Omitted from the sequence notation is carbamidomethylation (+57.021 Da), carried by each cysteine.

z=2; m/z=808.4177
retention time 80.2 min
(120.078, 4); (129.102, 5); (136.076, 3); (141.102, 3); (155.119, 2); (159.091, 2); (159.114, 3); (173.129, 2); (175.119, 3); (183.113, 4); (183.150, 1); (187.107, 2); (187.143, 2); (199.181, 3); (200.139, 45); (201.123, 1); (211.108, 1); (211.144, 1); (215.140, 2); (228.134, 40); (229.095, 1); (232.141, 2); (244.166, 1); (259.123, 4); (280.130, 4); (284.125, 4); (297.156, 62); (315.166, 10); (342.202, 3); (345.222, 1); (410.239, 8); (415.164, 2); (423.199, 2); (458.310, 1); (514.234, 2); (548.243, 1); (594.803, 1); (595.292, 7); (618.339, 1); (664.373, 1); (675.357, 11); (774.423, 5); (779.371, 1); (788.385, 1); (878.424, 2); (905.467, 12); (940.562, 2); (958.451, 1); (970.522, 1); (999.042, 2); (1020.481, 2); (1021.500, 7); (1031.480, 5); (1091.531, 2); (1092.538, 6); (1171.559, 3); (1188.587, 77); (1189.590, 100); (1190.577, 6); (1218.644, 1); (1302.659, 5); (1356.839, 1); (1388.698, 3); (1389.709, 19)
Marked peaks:
mz,ion
1189.590,y11 iso1
1188.587,y11
297.156,b3-18
200.139,a2
228.134,b2
905.467,y8
675.357,y6
315.166,b3
410.239,b4-18
774.423,y7
284.125,int PAD
183.113,int IS-18
175.119,y1
1388.698,y13
1171.559,y11-17
232.141,y2
1091.531,y10
514.234,int PADMV
173.129,int IS-28
415.164,int PADM
618.339,y5
594.803,y11^2+
201.123,int IS
345.222,y3
183.150,int IP-28
211.108,b2-17
211.144,int IP
458.310,y4
Top candidate: NISIPADMVGCIIGR (confidence 0.99)
PTMs: only the fixed ones
Elemental formula: C68H118N20O21S2
Theoretical neutral mass: 1614.8222 Da
Precursor error: -0.8 ppm
Explained intensity: 78%
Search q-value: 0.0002
Source protein: K Homology domain-containing protein (SMACR_00067, A0A8S8ZHL5)
Position in protein: 291-305
Precursor neutral mass: 1614.821 Da

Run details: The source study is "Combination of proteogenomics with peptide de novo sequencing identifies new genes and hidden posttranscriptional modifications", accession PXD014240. Species sampled: Sordaria macrospora. Conditions of this sample: strain: R19027 (wild type); genotype: wild type; genome: PRJNA391581; material: mycelium; time: 7 days; medium: BMM liquid medium; method: trypsin digestion, pH 8. Digestion was done with trypsin.